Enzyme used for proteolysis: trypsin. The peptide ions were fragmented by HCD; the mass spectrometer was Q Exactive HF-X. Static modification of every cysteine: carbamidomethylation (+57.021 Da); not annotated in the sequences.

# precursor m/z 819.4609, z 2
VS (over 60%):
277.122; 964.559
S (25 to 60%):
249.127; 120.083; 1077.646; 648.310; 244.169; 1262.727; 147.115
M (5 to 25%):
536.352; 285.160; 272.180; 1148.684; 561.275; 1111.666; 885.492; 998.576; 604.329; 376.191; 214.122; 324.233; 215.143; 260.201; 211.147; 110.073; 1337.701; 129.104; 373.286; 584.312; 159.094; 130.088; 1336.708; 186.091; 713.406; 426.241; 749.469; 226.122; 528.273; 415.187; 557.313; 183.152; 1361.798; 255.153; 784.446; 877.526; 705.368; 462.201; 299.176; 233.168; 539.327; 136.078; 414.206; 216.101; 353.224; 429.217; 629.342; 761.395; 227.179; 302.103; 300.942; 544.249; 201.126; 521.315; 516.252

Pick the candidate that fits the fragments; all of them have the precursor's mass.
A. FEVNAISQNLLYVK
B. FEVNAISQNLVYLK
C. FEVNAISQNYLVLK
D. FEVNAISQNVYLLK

Answer: D

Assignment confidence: very high, 99%
What each peak is: imm F at 120.083, y1-H2O at 129.104, y1-NH3 at 130.088, imm Y at 136.078, y1 at 147.115, NA internal at 186.091, IS internal at 201.126, VN internal at 214.122, SQ internal at 216.101, LL internal at 227.179, a2 at 249.127, y2 at 260.201, b2 at 277.122, VNA internal at 285.160, NAI internal at 299.176, y3 at 373.286, b3 at 376.191, EVNA internal at 414.206, SQNV internal at 429.217, y4 at 536.352, y9^2 at 539.327, b5-NH3 at 544.249, b5 at 561.275, y6 at 749.469, b7 at 761.395, y7 at 877.526, y8 at 964.559, y9 at 1077.646, y10 at 1148.684, y11 at 1262.727, y12 at 1361.798